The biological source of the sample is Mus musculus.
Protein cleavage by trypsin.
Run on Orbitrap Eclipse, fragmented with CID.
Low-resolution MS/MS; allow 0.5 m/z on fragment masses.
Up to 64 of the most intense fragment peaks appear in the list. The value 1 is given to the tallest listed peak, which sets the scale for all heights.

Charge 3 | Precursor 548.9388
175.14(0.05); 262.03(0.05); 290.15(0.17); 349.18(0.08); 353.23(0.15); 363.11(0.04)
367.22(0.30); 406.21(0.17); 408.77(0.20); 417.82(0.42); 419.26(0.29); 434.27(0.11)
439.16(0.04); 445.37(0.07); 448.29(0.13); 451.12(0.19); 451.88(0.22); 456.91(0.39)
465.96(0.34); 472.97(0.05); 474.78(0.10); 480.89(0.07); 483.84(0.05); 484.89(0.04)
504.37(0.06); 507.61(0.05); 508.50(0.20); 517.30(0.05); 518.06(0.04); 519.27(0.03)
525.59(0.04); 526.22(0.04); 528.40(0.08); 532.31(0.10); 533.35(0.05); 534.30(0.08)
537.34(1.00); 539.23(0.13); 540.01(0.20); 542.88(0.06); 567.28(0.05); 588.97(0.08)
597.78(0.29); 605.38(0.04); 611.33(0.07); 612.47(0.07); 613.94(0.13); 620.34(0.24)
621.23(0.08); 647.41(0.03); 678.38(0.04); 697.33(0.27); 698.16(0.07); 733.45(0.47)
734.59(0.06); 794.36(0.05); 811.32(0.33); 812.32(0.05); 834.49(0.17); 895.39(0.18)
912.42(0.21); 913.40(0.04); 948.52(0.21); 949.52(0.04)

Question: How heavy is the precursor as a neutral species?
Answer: Mass (neutral) 1643.795 Da, computed as (m/z − 1.00728) × 3.

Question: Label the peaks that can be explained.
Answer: y1 = 175.14, y2 = 290.15, y3 = 419.26, y5 = 697.33, y5++ = 349.18, y6 = 811.32, y7 = 912.42, y7++ = 456.91, b1 = 434.27, b2 = 620.34, b3 = 733.45, b3++ = 367.22, b4 = 834.49, b4++ = 417.82, b5 = 948.52, b5++ = 474.78, b7++ = 613.94, b8++ = 678.38, y4-H2O = 532.31, y6-NH3 = 794.36, y7-NH3 = 895.39, b5-H2O++ = 465.96, b6-H2O++ = 539.23, y6++ or a1 = 406.21, y4-H2O isotope = 533.35, b2 isotope = 621.23, y5 isotope = 698.16, b3 isotope = 734.59, y6 isotope = 812.32, y7 isotope = 913.40, b5 isotope = 949.52

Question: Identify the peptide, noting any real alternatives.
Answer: (tmtpro)-EWLTNFMEDR (high)

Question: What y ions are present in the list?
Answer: y1, y2, y3, y5, y6 and y7.

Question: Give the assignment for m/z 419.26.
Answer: m/z 419.26 is due to y3, that is, the last 3 residues (EDR), charge 1+.

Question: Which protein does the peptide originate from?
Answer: DNA topoisomerase 2-alpha (Top2a, Q01320), residues 662 to 671; the same sequence is also encoded elsewhere (other genes: 1).

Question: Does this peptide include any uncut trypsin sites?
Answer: Zero missed sites.